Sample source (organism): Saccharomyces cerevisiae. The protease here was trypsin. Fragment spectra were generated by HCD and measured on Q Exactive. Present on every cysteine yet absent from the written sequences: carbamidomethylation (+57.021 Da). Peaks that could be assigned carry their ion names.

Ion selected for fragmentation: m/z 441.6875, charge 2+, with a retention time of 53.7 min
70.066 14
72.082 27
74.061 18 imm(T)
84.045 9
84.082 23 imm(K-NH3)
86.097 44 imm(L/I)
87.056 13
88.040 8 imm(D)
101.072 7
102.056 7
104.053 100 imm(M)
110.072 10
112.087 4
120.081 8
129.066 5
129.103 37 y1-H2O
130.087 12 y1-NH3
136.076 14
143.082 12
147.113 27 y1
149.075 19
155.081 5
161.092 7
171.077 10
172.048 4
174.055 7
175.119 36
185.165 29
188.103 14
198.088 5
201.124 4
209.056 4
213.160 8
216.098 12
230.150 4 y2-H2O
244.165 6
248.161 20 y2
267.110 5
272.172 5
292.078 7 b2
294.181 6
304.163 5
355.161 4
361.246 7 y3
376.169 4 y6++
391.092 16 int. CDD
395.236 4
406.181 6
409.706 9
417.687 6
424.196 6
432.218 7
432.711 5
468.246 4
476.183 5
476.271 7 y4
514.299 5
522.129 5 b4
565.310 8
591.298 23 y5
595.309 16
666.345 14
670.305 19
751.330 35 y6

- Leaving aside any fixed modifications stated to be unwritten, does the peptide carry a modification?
  No reportable modification.

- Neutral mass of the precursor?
  By the relation M = (m/z − 1.00728) × 2, M is 881.360 Da.

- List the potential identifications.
  MCDDITK 0.99

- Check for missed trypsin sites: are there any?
  None were missed.

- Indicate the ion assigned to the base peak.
  The annotation at m/z 104.053 is imm(M), which stands for the immonium ion of methionine.